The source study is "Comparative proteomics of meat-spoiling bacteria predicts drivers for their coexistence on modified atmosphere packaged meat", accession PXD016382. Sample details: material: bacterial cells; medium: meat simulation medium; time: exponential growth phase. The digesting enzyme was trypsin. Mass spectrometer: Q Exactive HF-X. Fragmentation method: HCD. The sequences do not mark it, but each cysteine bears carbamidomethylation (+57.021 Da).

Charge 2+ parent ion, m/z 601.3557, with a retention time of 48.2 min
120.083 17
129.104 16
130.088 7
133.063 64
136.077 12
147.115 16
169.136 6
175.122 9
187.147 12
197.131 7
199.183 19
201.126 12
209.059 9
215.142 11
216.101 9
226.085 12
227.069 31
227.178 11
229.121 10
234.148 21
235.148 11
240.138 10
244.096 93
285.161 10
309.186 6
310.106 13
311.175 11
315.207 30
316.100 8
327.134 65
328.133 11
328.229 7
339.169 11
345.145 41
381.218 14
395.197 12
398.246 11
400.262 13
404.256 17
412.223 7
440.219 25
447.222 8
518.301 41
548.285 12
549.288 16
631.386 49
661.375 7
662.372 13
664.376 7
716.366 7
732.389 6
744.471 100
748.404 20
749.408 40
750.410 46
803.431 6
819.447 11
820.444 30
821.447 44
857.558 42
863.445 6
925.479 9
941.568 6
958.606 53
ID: DQTILINGLSK, probable, 90%
Formula: C52H92N14O18; Monoisotopic mass: 1200.6714 Da; Precursor error: +21.2 ppm; Explained intensity: 56%; Bond coverage: 8 of 10
Marked peaks:
- y1, 147.115
- y2, 234.148
- y4, 404.256
- y5, 518.301
- y6, 631.386
- y7, 744.471
- y8, 857.558
- y9, 958.606
- b2, 244.096
- b3, 345.145
- y1-H2O, 129.104
- y1-NH3, 130.088
- b2-H2O, 226.085
- b2-NH3, 227.069
- b3-H2O, 327.134
- b4-H2O, 440.219
- a2, 216.101
- internal TI-CO, 187.147
- internal TI-H2O, 197.131
- internal IL-CO, 199.183
- internal LS, 201.126
- internal TI, 215.142
- internal IL, 227.178
- internal ING, 285.161
- internal TIL, 328.229
- internal LING, 398.246